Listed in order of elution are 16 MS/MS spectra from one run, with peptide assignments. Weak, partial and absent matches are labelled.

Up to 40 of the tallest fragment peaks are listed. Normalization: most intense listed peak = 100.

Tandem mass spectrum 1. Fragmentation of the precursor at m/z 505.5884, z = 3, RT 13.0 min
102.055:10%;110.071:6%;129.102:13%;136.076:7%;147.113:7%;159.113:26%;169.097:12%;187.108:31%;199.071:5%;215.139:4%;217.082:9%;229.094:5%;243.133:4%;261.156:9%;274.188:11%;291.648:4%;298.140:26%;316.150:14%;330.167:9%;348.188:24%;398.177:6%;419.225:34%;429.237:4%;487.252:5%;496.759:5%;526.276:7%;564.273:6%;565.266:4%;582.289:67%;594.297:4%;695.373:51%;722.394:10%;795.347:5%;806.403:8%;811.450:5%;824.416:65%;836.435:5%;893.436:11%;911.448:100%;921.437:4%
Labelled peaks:
ion	m/z
y2	274.188
y4	526.276
y6	722.394
y7	836.435
y8(2+)	487.252
y10(2+)	594.297
b2	229.094
Imm-H	110.071
Proposed peptide: NNVDVHNPVHDVR 0.90
Elemental formula: C63H99N23O21 | Precursor error: +3.2 ppm | Backbone bonds with an ion: 7 of 12 | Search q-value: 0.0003 | Species: Cellulophaga lytica | Measured neutral mass: 1513.743 Da | Order not shown by the fragments: D4-V5, P8-V9, H10-D11, V12-R13

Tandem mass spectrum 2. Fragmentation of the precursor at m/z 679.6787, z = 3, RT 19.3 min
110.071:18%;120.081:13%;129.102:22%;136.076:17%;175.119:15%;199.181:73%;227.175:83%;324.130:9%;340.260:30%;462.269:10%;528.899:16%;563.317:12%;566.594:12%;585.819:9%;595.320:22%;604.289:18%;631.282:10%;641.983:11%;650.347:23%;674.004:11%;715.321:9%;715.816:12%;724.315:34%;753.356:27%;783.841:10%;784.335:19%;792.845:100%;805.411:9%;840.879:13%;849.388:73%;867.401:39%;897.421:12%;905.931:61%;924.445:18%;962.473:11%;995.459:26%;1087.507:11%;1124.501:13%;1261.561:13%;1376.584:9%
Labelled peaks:
ion	m/z
y1	175.119
y4	462.269
y5	563.317
y6	650.347
y7	753.356
y8	867.401
y9	995.459
y10	1124.501
y11	1261.561
y11(2+)	631.282
y12	1376.584
y13(2+)	724.315
y14(2+)	792.845
y15(2+)	849.388
y15(3+)	566.594
y16(2+)	905.931
y16(3+)	604.289
y17(2+)	962.473
y17(3+)	641.983
b2	227.175
b3	340.260
b10(2+)	585.819
y14-H2O(2+)	783.841
y14-NH3(2+)	784.335
y15-NH3(2+)	840.879
y16-NH3(2+)	897.421
a2	199.181
parent-NH3(3+)	674.004
int(HAD)	324.130
Imm-H	110.071
Proposed peptide: LLILHADHEQNCSTSTVR 0.90
Species: Cellulophaga lytica | Measured neutral mass: 2036.014 Da

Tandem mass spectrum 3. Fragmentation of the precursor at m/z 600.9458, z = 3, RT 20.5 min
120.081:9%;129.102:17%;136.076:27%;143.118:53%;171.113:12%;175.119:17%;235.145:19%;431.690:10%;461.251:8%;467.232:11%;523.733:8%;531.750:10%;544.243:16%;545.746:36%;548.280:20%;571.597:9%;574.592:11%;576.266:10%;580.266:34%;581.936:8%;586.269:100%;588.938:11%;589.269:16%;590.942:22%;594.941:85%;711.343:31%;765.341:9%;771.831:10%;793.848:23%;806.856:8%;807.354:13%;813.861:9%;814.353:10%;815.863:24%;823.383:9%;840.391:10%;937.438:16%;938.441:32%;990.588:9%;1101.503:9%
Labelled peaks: none made
Proposed peptide: unknown
Measured neutral mass: 1799.816 Da

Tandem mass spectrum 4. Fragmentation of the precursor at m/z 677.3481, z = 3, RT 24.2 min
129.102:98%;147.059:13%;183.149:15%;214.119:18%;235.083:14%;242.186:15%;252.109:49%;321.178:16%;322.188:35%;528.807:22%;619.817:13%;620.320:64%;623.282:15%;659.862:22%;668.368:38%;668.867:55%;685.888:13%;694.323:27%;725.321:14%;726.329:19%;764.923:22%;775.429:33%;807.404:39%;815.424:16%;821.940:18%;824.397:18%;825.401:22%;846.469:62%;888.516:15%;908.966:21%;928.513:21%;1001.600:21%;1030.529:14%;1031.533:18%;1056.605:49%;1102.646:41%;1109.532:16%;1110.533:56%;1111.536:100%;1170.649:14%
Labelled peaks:
ion	m/z
y7	775.429
y8	846.469
y10	1056.605
y10(2+)	528.807
y11	1170.649
y13(2+)	685.888
y15(2+)	764.923
y16(2+)	821.940
y17(2+)	908.966
b2	214.119
y1-H2O	129.102
Proposed peptide: VNC[+71.0371]NSASLNPIAGSLDKQK 0.90
Species: Cellulophaga lytica | Measured neutral mass: 2029.022 Da

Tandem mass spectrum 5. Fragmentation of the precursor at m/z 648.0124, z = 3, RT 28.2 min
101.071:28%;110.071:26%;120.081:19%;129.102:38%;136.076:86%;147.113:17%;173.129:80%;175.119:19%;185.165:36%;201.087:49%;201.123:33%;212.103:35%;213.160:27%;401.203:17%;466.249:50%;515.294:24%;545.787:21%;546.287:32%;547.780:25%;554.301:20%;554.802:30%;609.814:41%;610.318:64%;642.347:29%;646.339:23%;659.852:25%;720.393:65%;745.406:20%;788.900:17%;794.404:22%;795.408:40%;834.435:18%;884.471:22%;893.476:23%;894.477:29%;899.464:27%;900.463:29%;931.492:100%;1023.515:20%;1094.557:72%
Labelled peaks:
ion	m/z
y1	175.119
y4	515.294
y5	646.339
y6	745.406
b2	213.160
a2	185.165
Proposed peptide: VILVDDEGNEIVMPKDR 0.75; none of these 0.25
Measured neutral mass: 1941.015 Da

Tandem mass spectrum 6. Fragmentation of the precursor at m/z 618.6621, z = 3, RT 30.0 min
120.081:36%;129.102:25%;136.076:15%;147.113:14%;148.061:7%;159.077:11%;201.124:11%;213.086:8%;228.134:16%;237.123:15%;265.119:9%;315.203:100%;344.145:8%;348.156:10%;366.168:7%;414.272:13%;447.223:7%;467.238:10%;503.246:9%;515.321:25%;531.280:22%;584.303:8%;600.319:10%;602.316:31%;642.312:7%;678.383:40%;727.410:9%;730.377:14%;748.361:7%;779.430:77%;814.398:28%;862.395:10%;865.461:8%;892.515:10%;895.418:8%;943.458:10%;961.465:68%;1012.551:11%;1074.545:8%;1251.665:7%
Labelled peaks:
ion	m/z
y1	147.113
y3	315.203
y4	414.272
y5	515.321
y6	678.383
y7	779.430
y8	892.515
y11	1251.665
b2	159.077
b5	503.246
b6	602.316
b8	814.398
b9	961.465
b10	1074.545
y1-H2O	129.102
y2-NH3	201.124
b6-H2O	584.303
b9-H2O	943.458
int(PD)	213.086
int(TY-CO)	237.123
int(TY)	265.119
int(TYT-H2O)	348.156
int(TYT)	366.168
Imm-F	120.081
Imm-Y	136.076
Proposed peptide: TGSEKVPDFITYTVPAK with an M+1 precursor 0.99
Elemental formula: C85H133N19O27 | Backbone bonds with an ion: 11 of 16 | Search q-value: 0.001 | Species: Cellulophaga lytica | Measured neutral mass: 1852.964 Da (M+1 peak) | Order not shown by the fragments: T1-G2, S3-K5, P7-D8, P15-A16

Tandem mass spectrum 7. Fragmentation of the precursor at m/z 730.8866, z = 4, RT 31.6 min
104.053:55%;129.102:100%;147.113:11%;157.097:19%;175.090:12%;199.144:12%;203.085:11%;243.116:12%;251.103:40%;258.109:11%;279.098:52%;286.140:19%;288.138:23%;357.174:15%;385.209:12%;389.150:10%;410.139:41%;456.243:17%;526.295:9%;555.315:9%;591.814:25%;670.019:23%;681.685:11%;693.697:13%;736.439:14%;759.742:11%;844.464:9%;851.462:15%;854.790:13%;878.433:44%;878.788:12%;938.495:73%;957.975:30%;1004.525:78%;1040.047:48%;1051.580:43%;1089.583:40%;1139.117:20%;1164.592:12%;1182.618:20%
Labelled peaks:
ion	m/z
y1	147.113
y8	878.433
y11	1164.592
y19(2+)	1004.525
y19(3+)	670.019
y20(2+)	1040.047
y20(3+)	693.697
y21(2+)	1089.583
y22(2+)	1139.117
y22(3+)	759.742
y25(3+)	854.790
b2	157.097
b3	288.138
a2	129.102
int(MA-CO)	175.090
int(VV)	199.144
int(MA)	203.085
int(AGE)	258.109
int(GEV)	286.140
int(GEVV)	385.209
int(MAGE)	389.150
Imm-M	104.053
Proposed peptide: GVMAGEVVVAPGDKISFVTGKPFEGTAEK 0.90
Elemental formula: C131H210N32O41S | Precursor error: +4.1 ppm | Backbone bonds with an ion: 10 of 28 | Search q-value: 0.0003 | Species: Cellulophaga lytica | Measured neutral mass: 2919.517 Da | Order not shown by the fragments: G1-V2, G5-V7, P11-V18, T19-K21, P22-E28

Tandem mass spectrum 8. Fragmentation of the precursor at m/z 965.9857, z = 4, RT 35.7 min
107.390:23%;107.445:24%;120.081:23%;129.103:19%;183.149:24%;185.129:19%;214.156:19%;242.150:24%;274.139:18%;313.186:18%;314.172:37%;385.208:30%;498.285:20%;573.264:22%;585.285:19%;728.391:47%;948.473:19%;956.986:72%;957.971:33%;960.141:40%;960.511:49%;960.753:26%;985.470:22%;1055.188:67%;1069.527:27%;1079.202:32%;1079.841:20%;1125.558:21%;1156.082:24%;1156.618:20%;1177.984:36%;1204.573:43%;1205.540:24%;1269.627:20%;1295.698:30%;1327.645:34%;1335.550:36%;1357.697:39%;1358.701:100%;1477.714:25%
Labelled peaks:
ion	m/z
y12	1295.698
y22(2+)	1125.558
y31(3+)	1055.188
b2	185.129
b3	314.172
b4	385.208
b5	498.285
y1-H2O	129.103
Proposed peptide: LAEALEAPISDVDGMVIGGHSDTGMVPLTAHATRN(+0.98)SVK 0.50; none of these 0.50
Measured neutral mass: 3859.914 Da

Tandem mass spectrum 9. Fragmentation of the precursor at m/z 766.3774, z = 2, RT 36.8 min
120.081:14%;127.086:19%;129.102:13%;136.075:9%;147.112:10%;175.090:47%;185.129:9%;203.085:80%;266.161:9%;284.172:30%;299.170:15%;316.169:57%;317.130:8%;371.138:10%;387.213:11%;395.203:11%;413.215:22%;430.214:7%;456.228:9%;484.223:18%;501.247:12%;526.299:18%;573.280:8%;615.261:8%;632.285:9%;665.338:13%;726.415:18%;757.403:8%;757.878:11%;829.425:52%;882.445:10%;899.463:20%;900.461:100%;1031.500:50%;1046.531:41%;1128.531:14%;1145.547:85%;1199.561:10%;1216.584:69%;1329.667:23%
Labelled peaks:
ion	m/z
y1	147.112
y2	284.172
y3	413.215
y4	526.299
y6	726.415
y7	829.425
y8	900.461
y9	1031.500
y10	1145.547
y10(2+)	573.280
y11	1216.584
y12	1329.667
y12(2+)	665.338
b2	203.085
b3	316.169
b5	501.247
b6	632.285
y1-H2O	129.102
y2-H2O	266.161
y3-H2O	395.203
y8-H2O	882.445
y11-NH3	1199.561
b5-NH3	484.223
b6-NH3	615.261
a2	175.090
int(LA)	185.129
int(LAN)	299.170
int(ANM)	317.130
int(MLAN)	430.214
Proposed peptide: AMLANMACSLIEHK 0.90
Species: Cellulophaga lytica | Measured neutral mass: 1530.740 Da

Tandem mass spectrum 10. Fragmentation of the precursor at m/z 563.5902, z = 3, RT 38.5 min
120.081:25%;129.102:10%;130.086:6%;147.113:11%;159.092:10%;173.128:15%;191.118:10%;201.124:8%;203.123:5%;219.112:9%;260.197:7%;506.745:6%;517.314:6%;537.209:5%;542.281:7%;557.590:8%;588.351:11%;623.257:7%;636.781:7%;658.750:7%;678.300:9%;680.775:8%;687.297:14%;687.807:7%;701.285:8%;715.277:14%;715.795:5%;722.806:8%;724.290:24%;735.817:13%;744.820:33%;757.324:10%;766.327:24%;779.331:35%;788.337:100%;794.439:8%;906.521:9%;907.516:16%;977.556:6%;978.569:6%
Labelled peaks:
ion	m/z
y1	147.113
y2	260.197
y4	517.314
y5	588.351
y9(2+)	506.745
y11(2+)	636.781
y13(2+)	744.820
y14(2+)	788.337
b2	201.124
y1-H2O	129.102
y1-NH3	130.086
y12-H2O(2+)	678.300
y13-H2O(2+)	735.817
y14-H2O(2+)	779.331
a2	173.128
parent-H2O(3+)	557.590
Imm-W	159.092
Proposed peptide: LSDTMEEGTVAAWLK, carrying a calcium ion in place of two protons (+37.947 Da) at an undetermined site 0.90
Species: Cellulophaga lytica | Measured neutral mass: 1687.749 Da

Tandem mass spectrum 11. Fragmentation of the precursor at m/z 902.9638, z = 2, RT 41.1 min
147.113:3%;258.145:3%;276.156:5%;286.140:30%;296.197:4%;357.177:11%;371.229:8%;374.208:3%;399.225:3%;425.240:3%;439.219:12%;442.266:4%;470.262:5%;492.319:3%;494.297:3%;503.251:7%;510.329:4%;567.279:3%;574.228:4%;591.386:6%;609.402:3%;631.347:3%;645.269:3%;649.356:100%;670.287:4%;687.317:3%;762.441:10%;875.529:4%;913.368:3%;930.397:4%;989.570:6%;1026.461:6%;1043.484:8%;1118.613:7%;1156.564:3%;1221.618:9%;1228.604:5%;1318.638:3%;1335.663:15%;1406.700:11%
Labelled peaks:
ion	m/z
y1	147.113
y2	276.156
y3	439.219
y5	649.356
y6	762.441
y7	875.529
y8	989.570
y9	1118.613
y10	1221.618
y11	1335.663
y12	1406.700
b3	286.140
b4	399.225
b5	470.262
b7	687.317
b9	930.397
b10	1043.484
b11	1156.564
y5-H2O	631.347
y11-NH3	1318.638
b6-NH3	567.279
b7-NH3	670.287
b9-NH3	913.368
b10-NH3	1026.461
a3	258.145
a4	371.229
a5	442.266
int(ENL)	357.177
int(PLY)	374.208
int(PLYE)	503.251
Proposed peptide: LGDLANCENLIPLYEK 0.90
Species: Cellulophaga lytica | Measured neutral mass: 1803.913 Da

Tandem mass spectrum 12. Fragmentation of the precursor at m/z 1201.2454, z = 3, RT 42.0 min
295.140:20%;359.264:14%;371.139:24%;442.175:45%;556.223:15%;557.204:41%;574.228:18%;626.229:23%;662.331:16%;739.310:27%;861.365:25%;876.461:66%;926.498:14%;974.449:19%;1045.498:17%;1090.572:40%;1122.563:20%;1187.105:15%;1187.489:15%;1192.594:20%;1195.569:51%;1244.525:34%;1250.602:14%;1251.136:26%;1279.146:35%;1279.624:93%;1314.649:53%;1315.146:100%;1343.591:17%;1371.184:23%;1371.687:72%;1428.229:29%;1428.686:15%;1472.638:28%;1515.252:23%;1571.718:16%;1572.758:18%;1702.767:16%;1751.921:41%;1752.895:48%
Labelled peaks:
ion	m/z
y3	359.264
y9	1090.572
y15	1751.921
y15(2+)	876.461
y23(2+)	1250.602
y24(2+)	1279.146
y25(2+)	1314.649
y26(2+)	1371.184
b6	574.228
b8	861.365
b9	974.449
b10	1045.498
b4-NH3	371.139
b5-NH3	442.175
b6-H2O	556.223
b6-NH3	557.204
parent-NH3(3+)	1195.569
y25(2+) M+1	1315.146
y26(2+) M+1	1371.687
Proposed peptide: QAGMADC[+71.0371]IIAGGAESMSSVPMTGFKPELNYDIVK 0.60; none of these 0.40
Measured neutral mass: 3600.714 Da

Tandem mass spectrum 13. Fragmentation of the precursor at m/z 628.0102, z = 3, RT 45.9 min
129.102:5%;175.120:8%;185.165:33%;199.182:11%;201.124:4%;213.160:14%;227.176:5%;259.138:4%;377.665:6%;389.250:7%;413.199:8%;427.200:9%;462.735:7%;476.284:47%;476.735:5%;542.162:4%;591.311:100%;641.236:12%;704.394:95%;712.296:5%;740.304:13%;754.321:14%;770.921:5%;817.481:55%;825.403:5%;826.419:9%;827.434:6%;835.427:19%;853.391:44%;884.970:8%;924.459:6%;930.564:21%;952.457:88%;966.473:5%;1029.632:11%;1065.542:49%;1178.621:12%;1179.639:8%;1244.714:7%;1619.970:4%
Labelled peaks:
ion	m/z
y1	175.120
y3	389.250
y4	476.284
y5	591.311
y6	704.394
y7	817.481
y8	930.564
y9	1029.632
y14(2+)	770.921
y15(2+)	835.427
y16(2+)	884.970
b2	213.160
b7	754.321
b7(2+)	377.665
b8	853.391
b8(2+)	427.200
b9	952.457
b9(2+)	476.735
b10	1065.542
b11	1178.621
y2-NH3	259.138
a2	185.165
a9	924.459
int(IL-CO)	199.182
int(SI)	201.124
int(IL)	227.176
Proposed peptide: LVECGHDVVILLDSITR 0.90
Species: Cellulophaga lytica | Measured neutral mass: 1881.009 Da

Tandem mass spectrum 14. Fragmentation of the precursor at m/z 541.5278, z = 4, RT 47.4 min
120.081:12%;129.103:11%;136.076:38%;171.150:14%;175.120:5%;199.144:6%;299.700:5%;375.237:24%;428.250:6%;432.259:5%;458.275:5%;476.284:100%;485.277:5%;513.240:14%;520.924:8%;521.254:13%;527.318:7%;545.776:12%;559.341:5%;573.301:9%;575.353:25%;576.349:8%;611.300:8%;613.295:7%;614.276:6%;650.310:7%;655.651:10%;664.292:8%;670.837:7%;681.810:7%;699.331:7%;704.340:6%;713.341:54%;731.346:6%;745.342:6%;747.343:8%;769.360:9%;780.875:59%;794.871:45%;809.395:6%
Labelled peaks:
ion	m/z
y1	175.120
y3	375.237
y4	476.284
y5	575.353
y11(2+)	664.292
y13(2+)	769.360
y17(3+)	655.651
b2	199.144
b5	527.318
b10(2+)	545.776
b11(2+)	611.300
b13(2+)	713.341
b14(2+)	794.871
y4-H2O	458.275
b13-H2O(2+)	704.340
a2	171.150
int(VKAE)	428.250
Imm-F	120.081
Imm-Y	136.076
Proposed peptide: VVKAEVPLSEMFGYVTSLR, carrying a calcium ion in place of two protons (+37.947 Da) at an undetermined site 0.90
Species: Cellulophaga lytica | Measured neutral mass: 2162.082 Da

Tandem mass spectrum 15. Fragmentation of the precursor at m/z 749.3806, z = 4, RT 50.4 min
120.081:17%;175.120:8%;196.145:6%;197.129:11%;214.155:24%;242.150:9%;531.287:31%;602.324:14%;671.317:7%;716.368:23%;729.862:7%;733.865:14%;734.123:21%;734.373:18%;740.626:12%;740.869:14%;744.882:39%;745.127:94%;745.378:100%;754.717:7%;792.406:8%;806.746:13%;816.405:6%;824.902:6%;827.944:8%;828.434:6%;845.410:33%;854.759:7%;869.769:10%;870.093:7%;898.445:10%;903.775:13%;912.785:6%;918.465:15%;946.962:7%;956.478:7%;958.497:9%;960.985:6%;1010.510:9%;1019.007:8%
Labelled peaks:
ion	m/z
y1	175.120
y5	531.287
y6	602.324
y7	716.368
y8	845.410
y9	958.497
y15(2+)	827.944
y17(2+)	960.985
y21(3+)	806.746
y24(3+)	918.465
b2	242.150
b17(2+)	1019.007
b17-NH3(2+)	1010.510
a2	214.155
parent-H2O(4+)	744.882
parent-NH3(4+)	745.127
Imm-F	120.081
parent-NH3(4+) M+1	745.378
Proposed peptide: QLFSTPTWLIDNNILNKIENAGAVER with a calcium ion in place of two protons (+37.947 Da) (unlocalised) 0.40; none of these 0.60
Measured neutral mass: 2993.493 Da

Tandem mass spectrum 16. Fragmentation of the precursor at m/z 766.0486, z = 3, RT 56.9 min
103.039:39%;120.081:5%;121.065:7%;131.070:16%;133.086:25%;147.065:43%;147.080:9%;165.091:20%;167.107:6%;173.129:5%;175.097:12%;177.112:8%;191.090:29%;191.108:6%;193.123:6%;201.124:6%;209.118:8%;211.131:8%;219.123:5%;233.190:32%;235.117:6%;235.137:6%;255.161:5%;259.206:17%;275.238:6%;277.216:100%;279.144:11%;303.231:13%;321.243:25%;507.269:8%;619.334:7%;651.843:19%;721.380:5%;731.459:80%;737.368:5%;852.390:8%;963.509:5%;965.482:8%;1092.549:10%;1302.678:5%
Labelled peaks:
ion	m/z
y5	507.269
y7	737.368
y8	852.390
y9	965.482
b2	201.124
b7-H2O	721.380
a2	173.129
Imm-F	120.081
Proposed peptide: SLPQALEMVNTFLDTEFAGGR 0.80; none of these 0.20
Measured neutral mass: 2295.124 Da

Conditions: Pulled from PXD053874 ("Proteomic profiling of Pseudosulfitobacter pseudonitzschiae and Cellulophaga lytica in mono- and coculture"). The study covers Cellulophaga lytica and Pseudosulfitobacter pseudonitzschiae. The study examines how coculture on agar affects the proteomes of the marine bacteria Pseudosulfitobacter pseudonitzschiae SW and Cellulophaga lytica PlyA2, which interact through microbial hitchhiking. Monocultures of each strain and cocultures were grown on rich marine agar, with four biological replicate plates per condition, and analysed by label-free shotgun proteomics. The sample: material: cells from agar colonies; medium: RMAR agar (1.2% agar). The digestion used trypsin. Acquired on Orbitrap Exploris 480 with HCD.